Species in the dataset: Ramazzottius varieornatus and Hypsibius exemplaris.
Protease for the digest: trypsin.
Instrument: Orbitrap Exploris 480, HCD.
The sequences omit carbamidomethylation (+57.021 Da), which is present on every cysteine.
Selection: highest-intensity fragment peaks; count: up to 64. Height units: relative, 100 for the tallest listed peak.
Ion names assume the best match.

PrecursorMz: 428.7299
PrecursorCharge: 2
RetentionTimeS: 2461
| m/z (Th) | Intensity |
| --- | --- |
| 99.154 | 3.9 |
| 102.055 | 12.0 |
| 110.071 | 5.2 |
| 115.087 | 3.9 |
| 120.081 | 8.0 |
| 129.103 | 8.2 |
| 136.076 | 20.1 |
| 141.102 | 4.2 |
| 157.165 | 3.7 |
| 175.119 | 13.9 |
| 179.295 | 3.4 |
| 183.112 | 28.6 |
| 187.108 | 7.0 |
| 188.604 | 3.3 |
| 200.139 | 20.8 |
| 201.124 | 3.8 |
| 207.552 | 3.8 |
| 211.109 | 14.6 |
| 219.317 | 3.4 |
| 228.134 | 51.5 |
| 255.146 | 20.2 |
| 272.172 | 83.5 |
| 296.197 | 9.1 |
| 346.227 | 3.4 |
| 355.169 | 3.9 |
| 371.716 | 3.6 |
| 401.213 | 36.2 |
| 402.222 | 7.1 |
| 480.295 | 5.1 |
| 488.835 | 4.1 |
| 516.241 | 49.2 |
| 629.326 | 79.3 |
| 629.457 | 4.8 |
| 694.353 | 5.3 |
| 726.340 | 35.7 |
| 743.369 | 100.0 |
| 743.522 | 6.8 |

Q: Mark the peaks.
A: y1 +R at 175.119 | y2 +P at 272.172 | y3 +E at 401.213 | y4 +D at 516.241 | y5 +I at 629.326 | y6 +N at 743.369 | b2 +IN at 228.134 | y2-NH3 at 255.146 | y6-NH3 at 726.340 | b2-NH3 at 211.109 | a2 at 200.139 | imm(E) at 102.055

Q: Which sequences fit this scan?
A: INIDEPR (confidence 0.99)

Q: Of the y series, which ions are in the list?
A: y1, y2, y3, y4, y5 and y6.